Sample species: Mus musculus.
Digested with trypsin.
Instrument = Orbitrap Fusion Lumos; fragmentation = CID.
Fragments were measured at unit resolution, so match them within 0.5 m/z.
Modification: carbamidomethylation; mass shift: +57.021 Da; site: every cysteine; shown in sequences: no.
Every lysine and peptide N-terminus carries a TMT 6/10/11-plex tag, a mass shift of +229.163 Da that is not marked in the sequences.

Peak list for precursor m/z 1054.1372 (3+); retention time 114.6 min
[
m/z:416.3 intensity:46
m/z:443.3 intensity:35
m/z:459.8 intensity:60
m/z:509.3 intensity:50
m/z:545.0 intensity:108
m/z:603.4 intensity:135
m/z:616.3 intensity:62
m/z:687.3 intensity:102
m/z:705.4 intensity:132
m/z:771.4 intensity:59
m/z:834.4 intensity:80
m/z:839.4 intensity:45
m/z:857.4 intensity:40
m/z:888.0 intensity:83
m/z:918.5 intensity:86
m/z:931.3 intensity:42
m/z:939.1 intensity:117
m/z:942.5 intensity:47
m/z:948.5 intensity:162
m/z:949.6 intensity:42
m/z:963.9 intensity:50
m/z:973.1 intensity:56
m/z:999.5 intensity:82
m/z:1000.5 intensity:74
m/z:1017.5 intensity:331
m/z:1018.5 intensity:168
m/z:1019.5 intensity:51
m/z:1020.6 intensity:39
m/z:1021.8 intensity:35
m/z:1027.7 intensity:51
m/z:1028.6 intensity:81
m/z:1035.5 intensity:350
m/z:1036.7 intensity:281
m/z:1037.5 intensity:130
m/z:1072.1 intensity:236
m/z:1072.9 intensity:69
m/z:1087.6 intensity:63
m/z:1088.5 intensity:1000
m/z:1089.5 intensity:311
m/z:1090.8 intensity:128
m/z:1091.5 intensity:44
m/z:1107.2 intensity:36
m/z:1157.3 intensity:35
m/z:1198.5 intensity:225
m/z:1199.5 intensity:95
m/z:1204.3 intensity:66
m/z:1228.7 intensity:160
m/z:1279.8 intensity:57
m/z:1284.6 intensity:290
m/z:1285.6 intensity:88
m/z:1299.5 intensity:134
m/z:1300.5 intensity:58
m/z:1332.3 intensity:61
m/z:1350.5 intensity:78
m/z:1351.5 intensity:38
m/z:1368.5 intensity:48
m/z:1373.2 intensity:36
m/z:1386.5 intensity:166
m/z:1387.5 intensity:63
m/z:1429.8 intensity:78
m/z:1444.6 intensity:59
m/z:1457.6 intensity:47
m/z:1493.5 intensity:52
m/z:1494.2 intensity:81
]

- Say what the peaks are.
  y3 416.3
y5 705.4
y6 834.4
y7 948.5
y8 1035.5
y9 1198.5
y10 1299.5
y11 1386.5
y12 1457.6
y16++ 939.1
y18++ 1036.7
y23++ 1279.8
b2 443.3
b3 603.4
b5 771.4
b6 918.5
b7 1017.5
b8 1088.5
b8++ 545.0
b10 1284.6
b11 1444.6
b15++ 888.0
b19++ 1107.2
b21++ 1228.7
b23++ 1373.2
b24++ 1429.8
y5-H2O 687.3
y11-H2O 1368.5
y24-H2O++ 1350.5
b7-H2O 999.5
b17-H2O++ 973.1
y7 isotope 949.6
b7 isotope 1018.5
b8 isotope 1089.5
y9 isotope 1199.5
b10 isotope 1285.6
y10 isotope 1300.5
y11 isotope 1387.5

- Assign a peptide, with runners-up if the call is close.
  NVCPAM(ox)VAPVCGSDASTYSNECELQR (confidence 99%)

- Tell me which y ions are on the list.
  y3, y5, y6, y7, y8, y9, y10, y11, y12, y16, y18 and y23.

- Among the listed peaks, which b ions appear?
  b2, b3, b5, b6, b7, b8, b10, b11, b15, b19, b21, b23 and b24.